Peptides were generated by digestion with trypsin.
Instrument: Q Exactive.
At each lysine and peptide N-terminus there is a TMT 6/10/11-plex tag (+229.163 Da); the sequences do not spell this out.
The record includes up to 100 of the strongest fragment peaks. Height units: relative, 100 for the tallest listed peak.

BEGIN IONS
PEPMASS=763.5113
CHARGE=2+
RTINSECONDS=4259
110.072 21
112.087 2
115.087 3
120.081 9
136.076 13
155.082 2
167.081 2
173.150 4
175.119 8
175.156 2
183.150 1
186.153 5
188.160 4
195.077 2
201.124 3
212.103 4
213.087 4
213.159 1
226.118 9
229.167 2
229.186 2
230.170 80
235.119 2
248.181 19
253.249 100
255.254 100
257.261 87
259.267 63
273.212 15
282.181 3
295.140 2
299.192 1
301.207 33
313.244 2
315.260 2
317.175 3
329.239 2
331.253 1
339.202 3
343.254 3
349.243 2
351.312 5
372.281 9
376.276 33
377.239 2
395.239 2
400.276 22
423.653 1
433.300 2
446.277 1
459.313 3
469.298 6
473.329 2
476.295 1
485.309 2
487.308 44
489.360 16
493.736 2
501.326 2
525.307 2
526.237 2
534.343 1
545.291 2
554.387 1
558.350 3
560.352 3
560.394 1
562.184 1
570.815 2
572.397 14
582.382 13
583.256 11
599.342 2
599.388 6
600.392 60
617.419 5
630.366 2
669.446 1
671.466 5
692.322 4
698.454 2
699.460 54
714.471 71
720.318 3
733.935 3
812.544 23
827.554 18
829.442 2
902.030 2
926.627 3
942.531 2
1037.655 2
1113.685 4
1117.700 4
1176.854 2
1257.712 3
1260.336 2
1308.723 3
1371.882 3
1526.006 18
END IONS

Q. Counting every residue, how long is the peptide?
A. Residue count: 10.

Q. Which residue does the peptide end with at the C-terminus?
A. K, that is, lysine.

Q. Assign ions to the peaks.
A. 230.170 -> intact tag, 714.471 -> y4, 600.392 -> b4, 699.460 -> b5, 487.308 -> b3, 301.207 -> b1, 376.276 -> y1, 812.544 -> b6, 400.276 -> b2, 1526.006 -> parent, 827.554 -> y5, 489.360 -> y2, 273.212 -> a1, 572.397 -> a4, 582.382 -> b4-H2O, 372.281 -> a2, 469.298 -> b3-H2O, 617.419 -> y3, 671.466 -> a5, 339.202 -> internal-LPQ, 926.627 -> y6, 459.313 -> a3, 1037.655 -> b8

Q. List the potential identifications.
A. AVSLVLPQLK
Est. probability: 0.99

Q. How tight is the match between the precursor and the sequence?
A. Error +4.7 ppm vs. calculated m/z 763.5077.